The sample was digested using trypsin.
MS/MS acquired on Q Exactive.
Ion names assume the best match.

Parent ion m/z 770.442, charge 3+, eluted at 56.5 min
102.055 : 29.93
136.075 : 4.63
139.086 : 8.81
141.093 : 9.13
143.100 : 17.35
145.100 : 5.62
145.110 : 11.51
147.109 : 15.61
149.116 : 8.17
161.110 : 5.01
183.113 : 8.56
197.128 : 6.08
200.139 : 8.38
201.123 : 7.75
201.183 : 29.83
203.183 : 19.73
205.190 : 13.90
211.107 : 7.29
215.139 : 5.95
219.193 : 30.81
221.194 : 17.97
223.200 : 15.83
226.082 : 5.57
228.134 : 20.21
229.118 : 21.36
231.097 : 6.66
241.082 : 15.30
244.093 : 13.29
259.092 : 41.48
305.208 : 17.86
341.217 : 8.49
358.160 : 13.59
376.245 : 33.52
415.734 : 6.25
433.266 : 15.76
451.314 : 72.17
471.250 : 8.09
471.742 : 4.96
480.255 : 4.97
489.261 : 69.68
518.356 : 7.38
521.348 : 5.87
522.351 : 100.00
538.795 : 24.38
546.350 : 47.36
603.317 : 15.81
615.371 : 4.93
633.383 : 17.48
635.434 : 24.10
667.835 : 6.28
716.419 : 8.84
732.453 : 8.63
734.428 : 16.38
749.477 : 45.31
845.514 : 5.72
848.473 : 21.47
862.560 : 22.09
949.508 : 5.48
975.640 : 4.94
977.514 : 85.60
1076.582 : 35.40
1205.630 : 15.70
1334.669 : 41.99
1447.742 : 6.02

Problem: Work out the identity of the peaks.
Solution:
ion	m/z
y1 +K(itraq8)	451.314
y2 +A	522.351
y3 +L	635.434
y4 +N	749.477
y5 +L	862.560
y6 +I	975.640
b1 +(itraq8)-A	376.245
b2 +G	433.266
b3 +L	546.350
b4 +S	633.383
b5 +T	734.428
b6 +N	848.473
b7 +E	977.514
b8 +V	1076.582
b9 +E	1205.630
b10 +E	1334.669
b11 +I	1447.742
y4-NH3	732.453
b4-H2O	615.371
b5-H2O	716.419
a3	518.356
int. LS-H2O	183.113
int. LN-CO	200.139
int. LS	201.123
int. EV-H2O	211.107
int. NE-H2O	226.082
int. LN	228.134
int. EV	229.118
int. EE-CO	231.097
int. EE-H2O	241.082
int. NE	244.093
int. EE	259.092
int. ILN	341.217
int. EVE	358.160
imm. E	102.055
tag ion	305.208

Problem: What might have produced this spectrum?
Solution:
- (itraq8)-AGLSTNEVEEILNLAK(itraq8) (high, 99%)

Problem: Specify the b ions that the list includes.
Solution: b1, b2, b3, b4, b5, b6, b7, b8, b9, b10 and b11.

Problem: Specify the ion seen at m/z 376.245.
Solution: The ion observed at m/z 376.245 is b1. It represents the first residue (A), charge 1+.

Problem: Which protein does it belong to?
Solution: Glutathione S-transferase kappa 1 (gstK, G8XRJ9), residues 143 to 158.